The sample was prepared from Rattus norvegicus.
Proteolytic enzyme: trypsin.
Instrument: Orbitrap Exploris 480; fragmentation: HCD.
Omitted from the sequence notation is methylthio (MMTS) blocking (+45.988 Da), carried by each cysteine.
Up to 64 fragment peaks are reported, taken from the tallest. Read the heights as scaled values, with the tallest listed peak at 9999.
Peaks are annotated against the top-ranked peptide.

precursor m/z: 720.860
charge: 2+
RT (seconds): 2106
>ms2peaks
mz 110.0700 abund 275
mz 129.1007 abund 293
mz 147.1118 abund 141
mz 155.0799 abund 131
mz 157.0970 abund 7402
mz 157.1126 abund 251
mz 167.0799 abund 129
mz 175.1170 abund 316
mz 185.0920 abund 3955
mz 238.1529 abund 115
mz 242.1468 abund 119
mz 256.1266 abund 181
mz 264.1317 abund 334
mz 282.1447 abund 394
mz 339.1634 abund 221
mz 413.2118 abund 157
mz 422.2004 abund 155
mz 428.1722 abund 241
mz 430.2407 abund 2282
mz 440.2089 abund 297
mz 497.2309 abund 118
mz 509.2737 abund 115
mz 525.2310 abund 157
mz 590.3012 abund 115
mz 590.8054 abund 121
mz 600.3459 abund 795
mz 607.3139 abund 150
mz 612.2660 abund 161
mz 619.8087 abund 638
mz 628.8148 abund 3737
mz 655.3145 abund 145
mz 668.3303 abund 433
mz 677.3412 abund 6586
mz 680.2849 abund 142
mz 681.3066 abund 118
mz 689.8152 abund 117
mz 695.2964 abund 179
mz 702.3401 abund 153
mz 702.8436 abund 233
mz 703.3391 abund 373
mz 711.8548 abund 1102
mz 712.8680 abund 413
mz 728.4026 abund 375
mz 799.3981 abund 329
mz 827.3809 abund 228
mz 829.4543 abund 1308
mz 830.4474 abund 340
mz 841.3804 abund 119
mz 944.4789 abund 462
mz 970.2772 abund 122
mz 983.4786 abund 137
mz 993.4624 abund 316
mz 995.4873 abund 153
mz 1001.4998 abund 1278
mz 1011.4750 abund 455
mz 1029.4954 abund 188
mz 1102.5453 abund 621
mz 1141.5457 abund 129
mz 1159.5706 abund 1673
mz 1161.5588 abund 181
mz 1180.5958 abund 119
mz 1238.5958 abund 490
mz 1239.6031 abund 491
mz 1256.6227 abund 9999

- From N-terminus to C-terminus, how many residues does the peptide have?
  Number of residues: 15.

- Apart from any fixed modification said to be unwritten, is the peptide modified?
  The answer is no.

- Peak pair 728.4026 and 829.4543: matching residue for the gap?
  The difference is 101.0517, which corresponds to threonine (T), residue mass 101.0477.

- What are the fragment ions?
  155.08: int(PG)
157.10: a2
167.08: b2-H2O
175.12: y1
185.09: b2
256.13: int(PGT)
264.13: b3-H2O
282.14: b3
339.16: b4
413.21: y4-NH3
422.20: b5-H2O
430.24: y4
440.21: b5
497.23: b6
525.23: int(PPGTGD)
600.35: y6
612.27: b7
619.81: y13-H2O^2+
628.81: y13^2+
668.33: y14-H2O^2+
677.34: y14^2+
695.30: b8-H2O
711.85: prec-H2O^2+
728.40: y7
829.45: y8
944.48: y9
983.48: a11
993.46: b11-H2O
1001.50: y10
1011.48: b11
1102.55: y11
1159.57: y12
1161.56: b13-H2O
1239.60: y13-NH3
1256.62: y13

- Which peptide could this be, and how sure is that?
  SPPGTGDTQGLPASR
How sure: 0.99

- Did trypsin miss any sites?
  No missed cleavages.

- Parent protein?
  Fam134c protein (Retreg3, B2GV94), residues 360 to 374.